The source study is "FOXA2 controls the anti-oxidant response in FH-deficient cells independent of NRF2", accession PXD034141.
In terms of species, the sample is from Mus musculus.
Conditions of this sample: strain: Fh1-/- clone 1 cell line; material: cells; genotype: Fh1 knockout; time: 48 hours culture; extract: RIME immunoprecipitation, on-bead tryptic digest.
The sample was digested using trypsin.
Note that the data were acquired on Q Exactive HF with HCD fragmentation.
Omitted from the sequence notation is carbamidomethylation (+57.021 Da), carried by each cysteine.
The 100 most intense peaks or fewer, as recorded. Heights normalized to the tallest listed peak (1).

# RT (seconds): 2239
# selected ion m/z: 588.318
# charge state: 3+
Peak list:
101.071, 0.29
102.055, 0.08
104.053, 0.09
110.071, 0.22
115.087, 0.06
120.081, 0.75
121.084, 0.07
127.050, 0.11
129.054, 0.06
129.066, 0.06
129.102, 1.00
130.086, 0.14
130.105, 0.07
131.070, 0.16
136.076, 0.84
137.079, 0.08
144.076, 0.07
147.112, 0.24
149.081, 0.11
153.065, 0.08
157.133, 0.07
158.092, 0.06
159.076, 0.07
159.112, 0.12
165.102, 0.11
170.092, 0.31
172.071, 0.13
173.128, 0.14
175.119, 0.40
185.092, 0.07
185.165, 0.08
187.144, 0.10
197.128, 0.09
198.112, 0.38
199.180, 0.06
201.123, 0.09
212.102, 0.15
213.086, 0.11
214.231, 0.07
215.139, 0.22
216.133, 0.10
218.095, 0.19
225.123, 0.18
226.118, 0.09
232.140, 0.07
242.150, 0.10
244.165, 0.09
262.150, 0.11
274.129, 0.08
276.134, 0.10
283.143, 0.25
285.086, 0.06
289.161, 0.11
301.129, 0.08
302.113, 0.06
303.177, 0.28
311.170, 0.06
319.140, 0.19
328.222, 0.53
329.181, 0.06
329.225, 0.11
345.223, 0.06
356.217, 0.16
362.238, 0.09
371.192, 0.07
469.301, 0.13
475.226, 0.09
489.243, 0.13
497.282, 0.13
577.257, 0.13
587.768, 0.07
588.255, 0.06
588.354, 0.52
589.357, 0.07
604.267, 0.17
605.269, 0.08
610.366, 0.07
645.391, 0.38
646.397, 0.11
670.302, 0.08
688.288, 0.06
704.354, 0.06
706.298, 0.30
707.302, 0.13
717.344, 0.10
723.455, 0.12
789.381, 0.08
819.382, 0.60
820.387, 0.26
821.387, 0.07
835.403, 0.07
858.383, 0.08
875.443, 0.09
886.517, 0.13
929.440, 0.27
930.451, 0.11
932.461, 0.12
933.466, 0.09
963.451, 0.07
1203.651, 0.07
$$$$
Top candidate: NGVHVVKPGDTVNDIAK
Reliability: 60%
Precursor neutral mass: 1761.932 Da
Fragment assignments: 129.102 = y1-H2O, 147.112 = y1, 110.071 = Imm-H, 130.086 = y1-NH3, 172.071 = b2, 932.461 = y9, 933.466 = y9 isotope, 875.443 = y8, 201.123 = y2-NH3, 144.076 = a2, 130.105 = y1-H2O isotope, 1203.651 = b12